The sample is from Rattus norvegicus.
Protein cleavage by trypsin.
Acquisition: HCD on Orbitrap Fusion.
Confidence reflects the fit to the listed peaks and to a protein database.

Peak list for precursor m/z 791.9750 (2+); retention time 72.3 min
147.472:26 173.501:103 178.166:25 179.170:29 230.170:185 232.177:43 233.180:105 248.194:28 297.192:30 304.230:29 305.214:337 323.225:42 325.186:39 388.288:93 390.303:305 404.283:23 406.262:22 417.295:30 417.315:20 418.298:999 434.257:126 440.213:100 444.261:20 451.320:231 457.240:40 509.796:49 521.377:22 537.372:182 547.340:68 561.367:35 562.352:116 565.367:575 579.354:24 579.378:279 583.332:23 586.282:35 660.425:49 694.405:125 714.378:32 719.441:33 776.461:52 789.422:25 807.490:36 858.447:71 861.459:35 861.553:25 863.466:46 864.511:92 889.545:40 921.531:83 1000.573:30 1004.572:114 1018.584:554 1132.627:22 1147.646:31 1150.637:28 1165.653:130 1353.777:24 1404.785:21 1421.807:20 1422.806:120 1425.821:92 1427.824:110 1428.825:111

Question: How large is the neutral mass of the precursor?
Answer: The value is 1581.935 Da, the product of (m/z − 1.00728) and 2.

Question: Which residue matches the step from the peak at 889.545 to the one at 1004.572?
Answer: The distance between the peaks is 115.027, which fits the residue mass of aspartate (D), 115.027.

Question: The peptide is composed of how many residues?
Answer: Residues: 9.

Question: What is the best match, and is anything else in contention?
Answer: (tmtpro)-LFPGGLDQK(tmtpro), almost certain

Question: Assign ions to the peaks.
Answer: intact tag at 305.214, int. PGGL at 325.186, a1 at 390.303, b1 at 418.298, int. PGGLD at 440.213, y1 at 451.320, y7^2 at 509.796, a2 at 537.372, y2-18 at 561.367, y2-17 at 562.352, b2 at 565.367, y2 at 579.378, y8^2 at 583.332, y3 at 694.405, b4 at 719.441, b5 at 776.461, y4 at 807.490, a6 at 861.553, y5 at 864.511, b6 at 889.545, y6 at 921.531, y7-18 at 1000.573, b7 at 1004.572, y7 at 1018.584, b8 at 1132.627, y8-18 at 1147.646, y8 at 1165.653

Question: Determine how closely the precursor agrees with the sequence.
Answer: Calculated m/z 791.9761 implies an error of -1.3 ppm.

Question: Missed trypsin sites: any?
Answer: There are none.

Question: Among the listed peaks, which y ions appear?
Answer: y1, y2, y3, y4, y5, y6, y7 and y8.

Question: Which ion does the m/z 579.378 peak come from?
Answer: m/z 579.378: y2, the last 2 residues (QK), charge 1+.